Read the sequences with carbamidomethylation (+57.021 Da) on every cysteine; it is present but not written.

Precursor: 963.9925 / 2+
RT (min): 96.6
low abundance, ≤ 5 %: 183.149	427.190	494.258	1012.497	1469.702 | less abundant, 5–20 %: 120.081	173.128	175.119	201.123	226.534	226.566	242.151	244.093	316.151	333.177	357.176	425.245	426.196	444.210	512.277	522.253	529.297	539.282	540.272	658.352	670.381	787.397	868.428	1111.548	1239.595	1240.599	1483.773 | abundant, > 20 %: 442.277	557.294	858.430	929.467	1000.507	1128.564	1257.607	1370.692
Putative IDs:
1. SLDQLIEQAAAETDPAVR	0.99
Formula: C81H135N23O31 | Calculated mass: 1925.9694 Da | Mass error: +0.5 ppm | Bonds covered: 14 of 17 | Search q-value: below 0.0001 | Protein match: ABC-type dipeptide transport system, periplasmic component (Ferpe_0761, H9UBI5) | Neutral mass: 1925.970 Da
Fragment assignments:
ion	m/z
y1	175.119
y4	442.277
y6	658.352
y7	787.397
y8	858.430
y9	929.467
y10	1000.507
y11	1128.564
y12	1257.607
y14	1483.773
b2	201.123
b3	316.151
b4	444.210
b5	557.294
b6	670.381
b13	1370.692
y11-NH3	1111.548
y12-H2O	1239.595
b4-H2O	426.196
b5-H2O	539.282
b5-NH3	540.272
a2	173.128
a5	529.297
int. QL	242.151
int. DQ	244.093
int. LDQ	357.176
y12-H2O iso1	1240.599

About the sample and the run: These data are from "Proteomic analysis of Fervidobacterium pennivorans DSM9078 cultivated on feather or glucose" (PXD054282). The sample under study is from Fervidobacterium pennivorans DSM 9078. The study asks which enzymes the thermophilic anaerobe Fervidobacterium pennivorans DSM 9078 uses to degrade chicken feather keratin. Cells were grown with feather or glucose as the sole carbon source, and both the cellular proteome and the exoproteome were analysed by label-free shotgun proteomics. The sample: strain: DSM 9078; genome: CP003260. Proteolytic enzyme: trypsin. The experiment used Orbitrap Exploris 480 as its mass spectrometer.